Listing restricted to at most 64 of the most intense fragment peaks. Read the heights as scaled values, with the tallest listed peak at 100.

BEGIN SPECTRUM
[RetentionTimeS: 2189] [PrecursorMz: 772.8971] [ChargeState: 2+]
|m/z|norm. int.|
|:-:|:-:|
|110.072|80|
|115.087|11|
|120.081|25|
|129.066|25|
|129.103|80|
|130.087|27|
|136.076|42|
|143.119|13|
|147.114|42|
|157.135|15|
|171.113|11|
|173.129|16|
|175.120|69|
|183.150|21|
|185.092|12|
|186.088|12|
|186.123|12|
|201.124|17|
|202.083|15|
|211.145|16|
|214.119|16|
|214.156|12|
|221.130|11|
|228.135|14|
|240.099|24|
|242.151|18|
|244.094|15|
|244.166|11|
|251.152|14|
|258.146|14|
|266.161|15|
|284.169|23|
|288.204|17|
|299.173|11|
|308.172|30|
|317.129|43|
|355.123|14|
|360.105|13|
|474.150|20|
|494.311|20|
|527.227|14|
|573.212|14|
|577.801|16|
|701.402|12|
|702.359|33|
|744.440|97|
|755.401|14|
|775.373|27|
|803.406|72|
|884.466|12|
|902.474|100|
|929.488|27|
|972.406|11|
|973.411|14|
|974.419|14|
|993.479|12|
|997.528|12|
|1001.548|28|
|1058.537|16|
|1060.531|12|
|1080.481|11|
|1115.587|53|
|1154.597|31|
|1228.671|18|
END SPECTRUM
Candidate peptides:
#1 MGQLNVVTGGNGEIR [0.99]
Calculated monoisotopic mass: 1543.7777 Da; Matched intensity: 31%; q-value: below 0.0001; Residues the ladder does not order: M1-Q3, G9-E13
Ion assignments: 175.12 (y1); 258.15 (internal VTG); 288.20 (y2); 299.17 (internal GQL); 317.13 (b3); 527.23 (b5-NH3); 702.36 (y7); 803.41 (y8); 884.47 (y9-H2O); 902.47 (y9); 1001.55 (y10); 1115.59 (y11); 1228.67 (y12)

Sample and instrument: Peptides were produced with trypsin as the protease. Acquired with HCD fragmentation.